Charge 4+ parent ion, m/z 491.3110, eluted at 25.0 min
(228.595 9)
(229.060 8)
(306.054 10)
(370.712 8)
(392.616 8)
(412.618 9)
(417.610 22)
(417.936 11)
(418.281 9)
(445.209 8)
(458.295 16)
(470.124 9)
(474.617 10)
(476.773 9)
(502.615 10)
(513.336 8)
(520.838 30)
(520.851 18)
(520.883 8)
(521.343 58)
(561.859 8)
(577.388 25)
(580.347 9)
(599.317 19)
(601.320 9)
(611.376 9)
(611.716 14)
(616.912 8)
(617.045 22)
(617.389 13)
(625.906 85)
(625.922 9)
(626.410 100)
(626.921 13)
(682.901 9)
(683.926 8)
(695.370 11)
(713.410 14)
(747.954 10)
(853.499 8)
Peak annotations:
- y(11)^3, 417.61
- y(9)^2, 520.84
- y(10)^2, 577.39
- b(5)-NH3, 580.35
- y(16)^3, 617.05
- y(11)-NH3^2, 617.39
- y(11)^2, 625.91
- y(11)^2 iso1, 626.41
- b(6)-NH3, 695.37
Match: IKINQDPLGIQGRRILK
Confidence: high
Modified residues: none; Monoisotopic mass: 1961.1898 Da; Error: +12.8 ppm; Bonds covered: 4 of 16; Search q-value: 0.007; Measured neutral mass: 1961.215 Da; Residues the ladder does not order: K2-D6, G9-K17

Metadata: The sample is from Mus musculus. The sample: material: liver; extract: endogenous peptide extract. Proteolytic digestion was not part of the sample preparation. Mass spectrometer: timsTOF HT.